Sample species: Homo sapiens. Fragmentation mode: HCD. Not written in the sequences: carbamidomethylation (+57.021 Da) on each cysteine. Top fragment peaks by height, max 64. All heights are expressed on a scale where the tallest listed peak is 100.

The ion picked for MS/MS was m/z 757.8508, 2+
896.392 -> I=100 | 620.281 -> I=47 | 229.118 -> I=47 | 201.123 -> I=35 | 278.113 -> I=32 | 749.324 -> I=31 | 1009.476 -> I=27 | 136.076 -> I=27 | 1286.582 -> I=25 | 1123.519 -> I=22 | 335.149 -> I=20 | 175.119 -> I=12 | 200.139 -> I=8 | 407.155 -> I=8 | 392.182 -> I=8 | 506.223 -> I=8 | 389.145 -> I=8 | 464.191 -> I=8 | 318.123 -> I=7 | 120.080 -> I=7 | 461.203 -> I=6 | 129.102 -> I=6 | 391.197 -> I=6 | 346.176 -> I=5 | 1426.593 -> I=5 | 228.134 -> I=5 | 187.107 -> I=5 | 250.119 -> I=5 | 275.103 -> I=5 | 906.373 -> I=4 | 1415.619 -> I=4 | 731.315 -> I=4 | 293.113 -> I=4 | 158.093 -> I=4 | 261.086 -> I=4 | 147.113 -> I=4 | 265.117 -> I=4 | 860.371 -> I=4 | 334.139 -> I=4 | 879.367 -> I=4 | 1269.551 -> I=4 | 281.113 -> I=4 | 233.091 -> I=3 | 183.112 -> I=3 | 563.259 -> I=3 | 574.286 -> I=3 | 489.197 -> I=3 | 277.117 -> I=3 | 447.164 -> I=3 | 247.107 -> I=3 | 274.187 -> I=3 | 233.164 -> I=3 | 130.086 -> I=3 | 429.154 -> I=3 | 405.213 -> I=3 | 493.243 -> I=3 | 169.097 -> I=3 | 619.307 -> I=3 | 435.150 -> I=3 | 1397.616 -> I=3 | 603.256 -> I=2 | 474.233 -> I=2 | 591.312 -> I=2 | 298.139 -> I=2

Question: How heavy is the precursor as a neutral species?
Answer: Taking the proton mass 1.00728 off the m/z and then multiplying by 2 gives 1513.687 Da.

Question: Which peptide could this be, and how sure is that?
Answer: VEYNIFEGVECR
Confidence: 0.99

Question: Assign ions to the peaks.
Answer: 120.08 [imm(F)], 136.08 [imm(Y)], 158.09 [y1-NH3], 175.12 [y1], 200.14 [int. NI-CO], 201.12 [a2], 228.13 [int. NI], 229.12 [b2], 250.12 [int. YN-CO], 265.12 [int. EY-CO], 275.10 [int. EY-H2O], 277.12 [int. FE], 278.11 [int. YN], 293.11 [int. EY], 318.12 [y2-NH3], 334.14 [int. FEG], 335.15 [y2], 389.15 [int. VEC], 391.20 [int. YNI], 392.18 [b3], 407.16 [int. EYN], 447.16 [y3-NH3], 464.19 [y3], 489.20 [b4-NH3], 506.22 [b4], 563.26 [y4], 591.31 [a5], 603.26 [y5-NH3], 619.31 [b5], 620.28 [y5], 731.32 [y6-H2O], 749.32 [y6], 879.37 [y7-NH3], 896.39 [y7], 1009.48 [y8], 1123.52 [y9], 1269.55 [y10-NH3], 1286.58 [y10], 1397.62 [y11-H2O], 1415.62 [y11]

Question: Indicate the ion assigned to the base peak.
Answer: It is y7 at m/z 896.392: the last 7 residues (FEGVECR), charge 1+.

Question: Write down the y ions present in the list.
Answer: y1, y2, y3, y4, y5, y6, y7, y8, y9, y10 and y11.